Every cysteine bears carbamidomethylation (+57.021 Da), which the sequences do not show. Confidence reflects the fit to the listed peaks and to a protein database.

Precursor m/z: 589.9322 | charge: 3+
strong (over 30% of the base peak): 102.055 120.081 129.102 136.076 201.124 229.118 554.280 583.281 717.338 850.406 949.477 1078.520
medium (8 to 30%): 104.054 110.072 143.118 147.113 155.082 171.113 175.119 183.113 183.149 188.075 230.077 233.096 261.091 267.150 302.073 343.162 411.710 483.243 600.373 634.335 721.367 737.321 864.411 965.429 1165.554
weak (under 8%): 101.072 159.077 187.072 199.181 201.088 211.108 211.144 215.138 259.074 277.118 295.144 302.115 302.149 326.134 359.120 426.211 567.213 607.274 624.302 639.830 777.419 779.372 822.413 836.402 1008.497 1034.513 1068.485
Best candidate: MENDLPGFFYAGNHR
ID confidence: 0.99
Formula: C79H110N22O23S | Calculated mass: 1766.7835 Da | Precursor mass error: -4.9 ppm | Residues whose order the peaks leave open: M1-E2, N3-D4, P6-F8, G12-H14
Fragment matches: E immonium = 102.055; M immonium = 104.054; H immonium = 110.072; F immonium = 120.081; Y immonium = 136.076; y1 = 175.119; a2 = 233.096; b2 = 261.091; internal-PGF = 302.149; internal-NDL = 343.162; internal-END = 359.120; y4 = 483.243; y5 = 554.280; y10^2+ = 583.281; y11^2+ = 639.830; y6 = 717.338; y7 = 864.411; y10 = 1165.554

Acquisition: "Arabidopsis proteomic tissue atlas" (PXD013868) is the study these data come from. This sample is of Arabidopsis thaliana origin. Recorded for this sample: strain: Columbia-0; genotype: wild type. Proteolytic enzyme: trypsin. Measured on Q Exactive HF (HCD).